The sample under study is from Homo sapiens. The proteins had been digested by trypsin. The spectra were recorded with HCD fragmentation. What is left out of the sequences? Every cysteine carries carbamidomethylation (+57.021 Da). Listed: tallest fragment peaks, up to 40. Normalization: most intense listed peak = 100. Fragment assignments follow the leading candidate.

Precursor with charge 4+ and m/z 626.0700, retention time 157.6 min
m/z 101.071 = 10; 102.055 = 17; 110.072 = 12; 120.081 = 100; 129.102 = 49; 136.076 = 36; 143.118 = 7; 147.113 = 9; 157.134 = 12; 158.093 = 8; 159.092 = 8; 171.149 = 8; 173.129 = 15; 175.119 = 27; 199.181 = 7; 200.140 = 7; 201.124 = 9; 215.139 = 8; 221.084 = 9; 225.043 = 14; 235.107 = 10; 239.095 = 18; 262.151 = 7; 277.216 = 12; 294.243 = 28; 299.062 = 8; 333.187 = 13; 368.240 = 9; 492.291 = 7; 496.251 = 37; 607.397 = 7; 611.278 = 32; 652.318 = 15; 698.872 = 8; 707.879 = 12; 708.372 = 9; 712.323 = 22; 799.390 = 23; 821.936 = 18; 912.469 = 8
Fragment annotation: y1 = 175.119, y2 = 262.151, y3 = 333.187, y4 = 496.251, y5 = 611.278, y6 = 712.323, b2 = 200.140, b13^2 = 707.879, b15^2 = 821.936, y1-NH3 = 158.093, b13-H2O^2 = 698.872, int(TV-CO) = 173.129, int(TV) = 201.124, int(LT) = 215.139, int(YA) = 235.107, imm. E = 102.055, imm. F = 120.081, imm. Y = 136.076
Candidate: KAALETVDRLTESLDFTDYASR
Conf.: highly likely
Error: +2.5 ppm; Intensity explained: 57%; Bonds covered: 9 of 21; From protein: Serine/threonine-protein kinase mTOR (MTOR, P42345); Protein positions: 1133-1154; Taxon: Homo sapiens; Order taken from the database: K1-A2, A3-S13, L14-D15